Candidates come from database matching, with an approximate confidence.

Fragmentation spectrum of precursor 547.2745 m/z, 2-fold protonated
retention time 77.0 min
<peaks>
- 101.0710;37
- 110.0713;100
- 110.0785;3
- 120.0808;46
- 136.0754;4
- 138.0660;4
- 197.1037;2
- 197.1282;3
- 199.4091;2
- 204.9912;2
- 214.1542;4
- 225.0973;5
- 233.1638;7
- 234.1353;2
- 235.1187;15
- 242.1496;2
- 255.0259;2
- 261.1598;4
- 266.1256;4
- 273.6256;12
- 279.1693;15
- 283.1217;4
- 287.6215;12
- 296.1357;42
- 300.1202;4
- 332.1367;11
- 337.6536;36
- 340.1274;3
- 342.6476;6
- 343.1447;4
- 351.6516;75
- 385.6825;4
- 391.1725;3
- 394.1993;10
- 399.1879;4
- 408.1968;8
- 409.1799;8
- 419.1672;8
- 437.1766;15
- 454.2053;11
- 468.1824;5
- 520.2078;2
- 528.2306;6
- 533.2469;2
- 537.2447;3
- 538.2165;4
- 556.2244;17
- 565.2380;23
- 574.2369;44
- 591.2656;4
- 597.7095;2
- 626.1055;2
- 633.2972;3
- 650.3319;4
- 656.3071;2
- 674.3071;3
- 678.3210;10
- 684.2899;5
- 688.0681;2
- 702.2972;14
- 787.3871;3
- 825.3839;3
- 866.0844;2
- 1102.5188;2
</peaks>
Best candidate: HPDSHQLFI
Confidence in the match: 99%
Mods: none
Formula: C50H72N14O14
Error: -0.7 ppm
Source protein: Ras GTPase-activating protein-binding protein 1 (G3BP1, Q13283)
Location: 336-344
Organism: Homo sapiens
Measured neutral mass: 1092.534 Da
Residues the ladder does not order: H1-P2, D3-S4, F8-I9
Matched peaks:
<peaks>
- 101.0710;37 <imm(Q)>
- 110.0713;100 <imm(H)>
- 110.0785;3 <unassigned>
- 120.0808;46 <imm(F)>
- 136.0754;4 <unassigned>
- 138.0660;4 <unassigned>
- 197.1037;2 <internal-SH-CO>
- 197.1282;3 <unassigned>
- 199.4091;2 <unassigned>
- 204.9912;2 <unassigned>
- 214.1542;4 <internal-QL-CO>
- 225.0973;5 <internal-SH>
- 233.1638;7 <unassigned>
- 234.1353;2 <unassigned>
- 235.1187;15 <b2>
- 242.1496;2 <internal-QL>
- 255.0259;2 <unassigned>
- 261.1598;4 <y2-H2O>
- 266.1256;4 <internal-HQ>
- 273.6256;12 <unassigned>
- 279.1693;15 <y2>
- 283.1217;4 <unassigned>
- 287.6215;12 <b5^2>
- 296.1357;42 <unassigned>
- 300.1202;4 <internal-PDS>
- 332.1367;11 <b3-H2O>
- 337.6536;36 <unassigned>
- 340.1274;3 <internal-DSH>
- 342.6476;6 <b6-H2O^2>
- 343.1447;4 <unassigned>
- 351.6516;75 <b6^2>
- 385.6825;4 <unassigned>
- 391.1725;3 <unassigned>
- 394.1993;10 <unassigned>
- 399.1879;4 <b7-H2O^2>
- 408.1968;8 <b7^2>
- 409.1799;8 <a4>
- 419.1672;8 <b4-H2O>
- 437.1766;15 <b4>
- 454.2053;11 <unassigned>
- 468.1824;5 <internal-DSHQ>
- 520.2078;2 <unassigned>
- 528.2306;6 <unassigned>
- 533.2469;2 <unassigned>
- 537.2447;3 <unassigned>
- 538.2165;4 <unassigned>
- 556.2244;17 <b5-H2O>
- 565.2380;23 <internal-PDSHQ>
- 574.2369;44 <b5>
- 591.2656;4 <unassigned>
- 597.7095;2 <unassigned>
- 626.1055;2 <unassigned>
- 633.2972;3 <unassigned>
- 650.3319;4 <unassigned>
- 656.3071;2 <unassigned>
- 674.3071;3 <unassigned>
- 678.3210;10 <internal-PDSHQL>
- 684.2899;5 <b6-H2O>
- 688.0681;2 <unassigned>
- 702.2972;14 <b6>
- 787.3871;3 <unassigned>
- 825.3839;3 <unassigned>
- 866.0844;2 <unassigned>
- 1102.5188;2 <unassigned>
</peaks>

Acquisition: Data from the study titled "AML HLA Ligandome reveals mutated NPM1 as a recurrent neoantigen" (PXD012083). The specimen is from Homo sapiens. Experimental condition: material: peripheral blood mononuclear cells; clinical group: acute myeloid leukemia; extract: HLA-bound peptides (immunoprecipitation). There was no protease digestion in this experiment. Tandem mass spectra were obtained by HCD.